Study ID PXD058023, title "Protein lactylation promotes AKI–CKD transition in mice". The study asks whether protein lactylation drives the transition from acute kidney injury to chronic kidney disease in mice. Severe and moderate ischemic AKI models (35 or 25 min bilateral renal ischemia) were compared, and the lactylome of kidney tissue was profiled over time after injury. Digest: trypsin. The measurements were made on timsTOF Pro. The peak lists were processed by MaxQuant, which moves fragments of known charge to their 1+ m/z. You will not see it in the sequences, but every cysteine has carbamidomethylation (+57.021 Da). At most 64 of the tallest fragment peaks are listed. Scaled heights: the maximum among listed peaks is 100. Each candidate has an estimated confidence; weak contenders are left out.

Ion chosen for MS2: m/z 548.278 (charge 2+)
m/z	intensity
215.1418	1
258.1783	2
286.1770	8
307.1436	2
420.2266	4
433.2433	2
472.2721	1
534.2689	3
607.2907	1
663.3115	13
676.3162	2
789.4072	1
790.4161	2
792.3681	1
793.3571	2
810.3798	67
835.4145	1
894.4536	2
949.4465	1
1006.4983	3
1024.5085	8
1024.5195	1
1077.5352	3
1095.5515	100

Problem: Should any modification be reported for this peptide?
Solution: Yes. Modification(s): hydroxyisobutyrylation on K2.

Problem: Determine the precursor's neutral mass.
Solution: 1094.541 Da. Working: subtract the proton mass 1.00728 from the m/z, then multiply by 2.

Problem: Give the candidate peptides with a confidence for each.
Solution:
1. AK[hydroxyisobutyryl]FENLCK (90%)

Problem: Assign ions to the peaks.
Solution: 1095.5515 prec, 810.3798 y6, 663.3115 y5, 286.1770 b2, 1024.5085 y7, 420.2266 y3, 534.2689 y4, 1006.4983 y7-H2O, 433.2433 b3, 258.1783 a2, 307.1436 y2, 793.3571 y6-NH3, 789.4072 b6, 792.3681 y6-H2O, 949.4465 b7

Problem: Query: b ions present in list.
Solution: b2, b3, b6 and b7.

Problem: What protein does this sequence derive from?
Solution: Heat shock protein HSP 90-beta (Hsp90ab1, P11499), residues 558 to 565.